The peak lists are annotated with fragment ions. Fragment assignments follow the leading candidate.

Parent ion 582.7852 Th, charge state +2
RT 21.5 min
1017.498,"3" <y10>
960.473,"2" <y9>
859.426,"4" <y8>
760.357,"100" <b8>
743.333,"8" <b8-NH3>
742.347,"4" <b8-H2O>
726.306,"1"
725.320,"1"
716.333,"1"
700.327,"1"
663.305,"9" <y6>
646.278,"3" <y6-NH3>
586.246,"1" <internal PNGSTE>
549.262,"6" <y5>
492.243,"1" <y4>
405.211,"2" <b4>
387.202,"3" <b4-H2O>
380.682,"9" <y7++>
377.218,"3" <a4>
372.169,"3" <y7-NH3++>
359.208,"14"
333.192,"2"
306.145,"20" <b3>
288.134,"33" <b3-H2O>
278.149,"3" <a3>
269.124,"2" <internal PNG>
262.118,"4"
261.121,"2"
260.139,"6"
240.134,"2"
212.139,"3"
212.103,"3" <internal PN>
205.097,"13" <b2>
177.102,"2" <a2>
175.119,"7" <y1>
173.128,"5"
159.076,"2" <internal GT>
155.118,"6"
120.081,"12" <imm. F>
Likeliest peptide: FGTVPNGSTER, high
Mods: none
Formula: C49H77N15O18
Calculated mass: 1163.5571 Da
Precursor mass error: -1.1 ppm
Share of listed intensity explained: 84%
Backbone bonds with an ion: 9 of 10
Order not shown by the fragments: T9-E10

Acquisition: Recorded for this sample: run type: standard. Fragmentation type: HCD. Origin: chemical peptide synthesis.